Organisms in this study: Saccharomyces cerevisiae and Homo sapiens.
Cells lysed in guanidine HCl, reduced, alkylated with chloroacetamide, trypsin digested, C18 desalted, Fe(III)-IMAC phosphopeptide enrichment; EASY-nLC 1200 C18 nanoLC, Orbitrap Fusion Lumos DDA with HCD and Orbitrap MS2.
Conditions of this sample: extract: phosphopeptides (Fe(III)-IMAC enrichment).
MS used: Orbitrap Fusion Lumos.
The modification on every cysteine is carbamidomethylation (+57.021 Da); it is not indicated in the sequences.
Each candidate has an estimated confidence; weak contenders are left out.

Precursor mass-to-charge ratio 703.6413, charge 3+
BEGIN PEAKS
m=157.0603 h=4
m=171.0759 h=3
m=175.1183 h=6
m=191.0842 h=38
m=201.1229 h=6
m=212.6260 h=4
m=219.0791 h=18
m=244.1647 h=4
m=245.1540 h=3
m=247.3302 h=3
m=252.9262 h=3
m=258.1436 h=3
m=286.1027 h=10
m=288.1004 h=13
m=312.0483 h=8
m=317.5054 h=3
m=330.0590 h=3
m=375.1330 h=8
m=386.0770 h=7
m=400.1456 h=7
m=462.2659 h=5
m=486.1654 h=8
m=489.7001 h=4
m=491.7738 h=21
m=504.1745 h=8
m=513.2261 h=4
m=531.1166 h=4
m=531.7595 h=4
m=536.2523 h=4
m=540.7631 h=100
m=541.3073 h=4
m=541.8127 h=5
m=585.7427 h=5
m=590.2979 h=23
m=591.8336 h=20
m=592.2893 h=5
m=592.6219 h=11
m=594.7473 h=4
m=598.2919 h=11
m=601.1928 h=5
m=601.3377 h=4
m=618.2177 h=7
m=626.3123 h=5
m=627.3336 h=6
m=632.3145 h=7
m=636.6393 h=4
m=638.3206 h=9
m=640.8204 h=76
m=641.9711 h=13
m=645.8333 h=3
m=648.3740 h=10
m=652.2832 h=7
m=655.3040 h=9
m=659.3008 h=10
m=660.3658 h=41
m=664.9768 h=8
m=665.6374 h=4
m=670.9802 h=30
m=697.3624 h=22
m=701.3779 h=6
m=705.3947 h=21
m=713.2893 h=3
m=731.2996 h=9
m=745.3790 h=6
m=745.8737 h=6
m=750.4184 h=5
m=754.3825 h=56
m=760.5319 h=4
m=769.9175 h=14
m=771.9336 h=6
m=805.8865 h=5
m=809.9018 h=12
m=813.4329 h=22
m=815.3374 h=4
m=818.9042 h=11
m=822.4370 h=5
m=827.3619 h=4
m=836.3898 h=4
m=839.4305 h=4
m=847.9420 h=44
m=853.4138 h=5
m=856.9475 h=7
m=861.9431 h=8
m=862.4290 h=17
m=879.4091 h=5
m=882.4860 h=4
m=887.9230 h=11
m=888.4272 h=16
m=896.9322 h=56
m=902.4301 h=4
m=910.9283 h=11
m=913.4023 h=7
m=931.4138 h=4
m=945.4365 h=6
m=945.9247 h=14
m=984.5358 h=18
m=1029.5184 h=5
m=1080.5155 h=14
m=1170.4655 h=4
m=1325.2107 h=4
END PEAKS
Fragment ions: 175.1183 is y1 +R | 462.2659 is y4 +SLS | 660.3658 is y6 +PT | 827.3619 is y7 +S[Phospho] | 1080.5155 is y9 +PR | 540.7631 is y9++ | 590.2979 is y10++ +V | 640.8204 is y11++ +T | 697.3624 is y12++ +I | 754.3825 is y13++ +N | 818.9042 is y14++ +E | 945.9247 is y16++ +S[Phospho]S | 219.0791 is b2 +SM | 386.0770 is b3 +S[Phospho] | 491.7738 is y9-H3PO4++ | 531.7595 is y9-H2O++ | 541.3073 is y10-H3PO4++ | 591.8336 is y11-H3PO4++ | 648.3740 is y12-H3PO4++ | 705.3947 is y13-H3PO4++ | 745.3790 is y13-H2O++ | 745.8737 is y13-NH3++ | 769.9175 is y14-H3PO4++ | 809.9018 is y14-H2O++ | 813.4329 is y15-H3PO4++ | 853.4138 is y15-H2O++ | 896.9322 is y16-H3PO4++ | 288.1004 is b3-H3PO4 | 375.1330 is b4-H3PO4 | 504.1745 is b5-H3PO4 | 618.2177 is b6-H3PO4 | 731.2996 is b7-H3PO4 | 931.4138 is b9-H3PO4 | 191.0842 is a2 | 670.9802 is precursor-H3PO4+++ | 201.1229 is internal TV | 541.8127 is y10-H3PO4++ iso1
What it could be:
#1 SMS[Phospho]SENITVPRS[Phospho]PTSLSR, probability 95%
#2 SMSS[Phospho]ENITVPRS[Phospho]PTSLSR, probability 5%
The fragments leave the site open.
Calculated mass: 2107.9011 Da
Precursor error: +0.5 ppm
Bond coverage: 12 of 17